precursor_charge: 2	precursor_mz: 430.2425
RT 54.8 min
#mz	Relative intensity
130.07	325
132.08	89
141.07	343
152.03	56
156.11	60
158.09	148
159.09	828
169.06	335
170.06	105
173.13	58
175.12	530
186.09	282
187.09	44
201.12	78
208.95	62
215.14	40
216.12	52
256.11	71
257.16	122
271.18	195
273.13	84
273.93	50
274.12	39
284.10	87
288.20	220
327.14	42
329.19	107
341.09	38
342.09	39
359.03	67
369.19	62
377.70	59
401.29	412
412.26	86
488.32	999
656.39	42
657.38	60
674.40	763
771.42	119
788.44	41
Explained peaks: a2 158.09; imm W 159.09; b2-NH3 169.06; SI-CO internal 173.13; y1 175.12; b2 186.09; SI internal 201.12; WS-H2O internal 256.11; y2-NH3 271.18; WS internal 274.12; y2 288.20; y5-NH3^2 329.19; y3 401.29; y4 488.32; y5-H2O 656.39; y5-NH3 657.38; y5 674.40; y6-NH3 771.42; y6 788.44
Leading candidate: ANWSILR (99%)
Calculated monoisotopic mass: 858.4712 Da
Intensity explained: 74%
Bonds covered: 6 of 6
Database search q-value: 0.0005
Measured neutral mass: 858.470 Da
Order not fixed by the main ion series: none

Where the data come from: The enzyme used for digestion was trypsin.